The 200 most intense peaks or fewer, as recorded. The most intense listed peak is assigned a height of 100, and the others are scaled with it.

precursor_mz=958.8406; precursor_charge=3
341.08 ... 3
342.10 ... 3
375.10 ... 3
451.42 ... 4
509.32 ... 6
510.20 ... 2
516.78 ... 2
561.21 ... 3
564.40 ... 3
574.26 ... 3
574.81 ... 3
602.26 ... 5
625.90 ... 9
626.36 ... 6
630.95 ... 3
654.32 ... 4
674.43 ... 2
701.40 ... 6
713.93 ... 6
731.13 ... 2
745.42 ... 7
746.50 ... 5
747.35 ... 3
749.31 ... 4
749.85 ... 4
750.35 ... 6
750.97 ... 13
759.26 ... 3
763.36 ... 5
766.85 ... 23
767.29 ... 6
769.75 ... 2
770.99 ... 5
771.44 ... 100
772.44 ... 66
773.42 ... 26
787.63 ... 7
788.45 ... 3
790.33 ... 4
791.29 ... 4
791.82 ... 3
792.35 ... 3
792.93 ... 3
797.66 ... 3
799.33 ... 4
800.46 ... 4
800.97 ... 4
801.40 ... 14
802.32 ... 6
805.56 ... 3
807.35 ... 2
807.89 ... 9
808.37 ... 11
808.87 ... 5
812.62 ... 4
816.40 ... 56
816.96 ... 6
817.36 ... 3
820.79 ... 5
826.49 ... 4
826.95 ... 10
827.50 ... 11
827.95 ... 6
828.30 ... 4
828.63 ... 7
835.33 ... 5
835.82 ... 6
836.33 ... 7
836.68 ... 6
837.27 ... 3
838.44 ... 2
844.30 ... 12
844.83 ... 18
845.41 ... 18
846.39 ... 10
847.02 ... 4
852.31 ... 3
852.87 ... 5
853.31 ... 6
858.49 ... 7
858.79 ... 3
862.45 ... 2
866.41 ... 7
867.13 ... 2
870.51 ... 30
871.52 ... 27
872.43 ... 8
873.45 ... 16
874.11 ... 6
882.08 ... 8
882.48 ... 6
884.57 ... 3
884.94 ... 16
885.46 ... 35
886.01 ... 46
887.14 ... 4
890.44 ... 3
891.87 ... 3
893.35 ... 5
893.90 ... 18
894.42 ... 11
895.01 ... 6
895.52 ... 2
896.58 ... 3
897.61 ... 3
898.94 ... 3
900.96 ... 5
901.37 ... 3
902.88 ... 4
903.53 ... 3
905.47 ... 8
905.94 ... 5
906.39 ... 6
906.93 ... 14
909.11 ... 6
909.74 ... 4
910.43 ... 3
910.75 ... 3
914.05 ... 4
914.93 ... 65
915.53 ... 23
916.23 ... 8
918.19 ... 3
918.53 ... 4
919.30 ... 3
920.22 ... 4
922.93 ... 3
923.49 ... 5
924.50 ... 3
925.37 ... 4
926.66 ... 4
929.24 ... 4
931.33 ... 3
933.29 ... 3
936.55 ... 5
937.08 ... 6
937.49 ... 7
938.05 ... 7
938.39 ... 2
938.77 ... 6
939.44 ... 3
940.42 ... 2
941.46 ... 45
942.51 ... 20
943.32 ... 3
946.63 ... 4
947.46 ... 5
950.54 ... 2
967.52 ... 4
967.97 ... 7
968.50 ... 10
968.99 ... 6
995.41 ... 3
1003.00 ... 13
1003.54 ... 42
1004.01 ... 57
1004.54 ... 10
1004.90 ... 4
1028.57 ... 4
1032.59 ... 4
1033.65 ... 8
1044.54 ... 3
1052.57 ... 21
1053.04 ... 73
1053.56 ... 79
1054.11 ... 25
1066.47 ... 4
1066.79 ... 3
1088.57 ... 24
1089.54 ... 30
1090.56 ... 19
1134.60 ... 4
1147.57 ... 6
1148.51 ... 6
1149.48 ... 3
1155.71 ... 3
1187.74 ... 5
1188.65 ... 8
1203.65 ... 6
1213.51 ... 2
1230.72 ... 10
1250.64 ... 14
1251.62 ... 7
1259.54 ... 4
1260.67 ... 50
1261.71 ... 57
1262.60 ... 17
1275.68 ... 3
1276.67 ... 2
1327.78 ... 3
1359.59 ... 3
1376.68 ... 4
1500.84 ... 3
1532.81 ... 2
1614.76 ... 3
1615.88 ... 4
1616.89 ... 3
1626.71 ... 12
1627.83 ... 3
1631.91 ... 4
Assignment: [TMTpro]-EAEGVELDIPAATSVFAVPLGEEAR [90%]
Elemental formula: C121[13C]7H205N29[15N]2O43 | Precursor error: +0.6 ppm | Intensity explained: 24% | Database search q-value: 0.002 | Source protein: Histidine--tRNA ligase (hisS, A0A291Q3K6) | Protein positions: 315-339 | Observed mass: 2873.500 Da | Peptide ends: one end was not made by the enzyme
Matched peaks: 771.44 (y(7)), 1053.04 (b(18)^2+), 1260.67 (b(9)), 941.46 (y(9)), 870.51 (y(8)), 1088.57 (y(10)), 942.51 (y(9) isotope), 844.83 (b(14)^2+), 893.90 (b(15)^2+), 884.94 (b(15)-H2O^2+), 1250.64 (b(22)^2+), 801.40 (b(13)^2+), 1003.00 (b(17)^2+), 808.37 (y(16)^2+), 1147.57 (b(8)), 1187.74 (y(11)), 1032.59 (b(7)), 1615.88 (y(16) isotope), 1614.76 (y(16)), 561.21 (y(5)), 674.43 (y(6))

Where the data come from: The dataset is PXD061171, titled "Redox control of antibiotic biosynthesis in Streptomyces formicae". The sample analysed here came from Streptomyces formicae. Recorded for this sample: material: whole-cell biomass; medium: SFM agar; time: 5 days growth. Digestion enzyme: trypsin. Fragmentation was carried out by CID, with Orbitrap Eclipse as the instrument. Fragment tolerance: 0.5 m/z.